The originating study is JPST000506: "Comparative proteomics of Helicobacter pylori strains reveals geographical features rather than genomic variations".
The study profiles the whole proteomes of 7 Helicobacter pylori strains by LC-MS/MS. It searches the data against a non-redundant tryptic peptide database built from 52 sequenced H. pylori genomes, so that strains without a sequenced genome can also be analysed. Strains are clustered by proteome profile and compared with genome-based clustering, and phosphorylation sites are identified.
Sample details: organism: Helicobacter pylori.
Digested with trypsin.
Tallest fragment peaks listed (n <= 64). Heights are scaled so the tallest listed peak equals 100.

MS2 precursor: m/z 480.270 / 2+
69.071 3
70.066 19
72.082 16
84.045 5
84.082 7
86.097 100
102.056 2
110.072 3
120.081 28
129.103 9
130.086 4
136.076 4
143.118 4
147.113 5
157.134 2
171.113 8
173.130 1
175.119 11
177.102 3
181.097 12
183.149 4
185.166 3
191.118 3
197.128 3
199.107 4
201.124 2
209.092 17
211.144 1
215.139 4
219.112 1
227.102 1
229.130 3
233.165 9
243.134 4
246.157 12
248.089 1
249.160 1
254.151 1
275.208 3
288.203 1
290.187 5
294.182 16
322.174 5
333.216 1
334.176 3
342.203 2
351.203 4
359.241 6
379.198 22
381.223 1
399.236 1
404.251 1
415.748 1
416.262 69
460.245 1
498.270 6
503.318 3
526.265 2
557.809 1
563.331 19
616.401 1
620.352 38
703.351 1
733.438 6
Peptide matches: {"EPLGFGIAR": "very strong"}
Mods: none | Elemental formula: C44H70N12O12 | Calculated mass: 958.5236 Da | Share of listed intensity explained: 72% | Cleavages seen: 8 of 8 | Protein match: 2,3,4,5-tetrahydropyridine-2,6-dicarboxylate N-succinyltransferase (dapD, O25343) | Taxon: Helicobacter pylori | Order taken from the database: none
Ion assignments: [(70.07, "P immonium"), (84.05, "E-H2O immonium"), (86.10, "L/I immonium"), (102.06, "a1"), (120.08, "F immonium"), (143.12, "LG-CO internal"), (171.11, "LG internal"), (175.12, "y1"), (183.15, "PL-CO internal"), (199.11, "a2"), (209.09, "b2-H2O"), (211.14, "PL internal"), (227.10, "b2"), (229.13, "y2-NH3"), (246.16, "y2"), (322.17, "b3-H2O"), (359.24, "y3"), (379.20, "b4-H2O"), (399.24, "y4-NH3"), (415.75, "y8^2"), (416.26, "y4"), (526.27, "b5-H2O"), (563.33, "y5"), (620.35, "y6"), (733.44, "y7")]
Probably mixed in: RYASVGSVIVASVK (3+), giving y1 147.11, y3 333.22, y4 404.25, y5 503.32, y6 616.40